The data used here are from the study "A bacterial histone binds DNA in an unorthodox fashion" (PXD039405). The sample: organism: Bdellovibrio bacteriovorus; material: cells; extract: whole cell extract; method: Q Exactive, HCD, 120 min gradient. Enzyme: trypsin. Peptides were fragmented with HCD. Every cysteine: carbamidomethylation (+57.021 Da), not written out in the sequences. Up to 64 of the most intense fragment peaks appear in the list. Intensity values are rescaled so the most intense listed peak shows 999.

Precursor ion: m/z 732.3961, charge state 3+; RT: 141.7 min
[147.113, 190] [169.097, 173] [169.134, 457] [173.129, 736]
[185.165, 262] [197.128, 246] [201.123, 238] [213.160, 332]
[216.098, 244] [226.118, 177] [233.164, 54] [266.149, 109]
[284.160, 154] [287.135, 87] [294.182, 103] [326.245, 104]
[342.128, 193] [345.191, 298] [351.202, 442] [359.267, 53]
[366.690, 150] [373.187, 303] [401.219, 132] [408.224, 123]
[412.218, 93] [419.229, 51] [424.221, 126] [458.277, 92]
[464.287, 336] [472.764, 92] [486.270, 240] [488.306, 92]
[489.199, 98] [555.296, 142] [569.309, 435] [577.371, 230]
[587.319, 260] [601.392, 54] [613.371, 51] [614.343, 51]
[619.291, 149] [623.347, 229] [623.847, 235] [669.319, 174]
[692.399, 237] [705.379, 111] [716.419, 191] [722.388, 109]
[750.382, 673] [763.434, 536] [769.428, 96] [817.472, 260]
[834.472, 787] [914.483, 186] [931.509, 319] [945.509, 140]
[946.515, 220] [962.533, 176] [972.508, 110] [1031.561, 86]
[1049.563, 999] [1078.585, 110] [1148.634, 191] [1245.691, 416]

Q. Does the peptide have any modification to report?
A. Negative.

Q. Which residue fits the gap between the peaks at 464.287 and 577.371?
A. With a residue mass of 113.084, leucine or isoleucine (L/I) matches the gap of 113.084.

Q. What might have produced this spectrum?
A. {"SLPAGFLTYPVSQAADILGFK": "confident, 99%"}

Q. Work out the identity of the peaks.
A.
1049.563,y10
834.472,y8
173.129,a2
763.434,y7
169.134,PV-CO internal
351.202,y3
1245.691,y12
464.287,y4
373.187,PAGF internal
587.319,PAGFLT internal
197.128,PV internal
216.098,SQ internal
486.270,PAGFL internal
201.123,b2
692.399,y6
623.847,y12 2+ isotope
577.371,y5
623.347,y12 2+
1148.634,y11
147.113,y1
226.118,PAG internal
962.533,y9
169.097,PA internal
284.160,PVS internal
555.296,b6-H2O
945.509,y9-NH3
408.224,b5-H2O
266.149,PVS-H2O internal
294.182,y2
769.428,b8-H2O
412.218,PVSQ internal
472.764,y9-H2O 2+
287.135,SQA internal
1031.561,y10-H2O
419.229,GFLT internal
614.343,y12-H2O 2+

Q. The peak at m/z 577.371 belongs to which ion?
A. For m/z 577.371, the assignment is y5: the last 5 residues (ILGFK), charge 1+.

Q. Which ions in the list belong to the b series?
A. b2.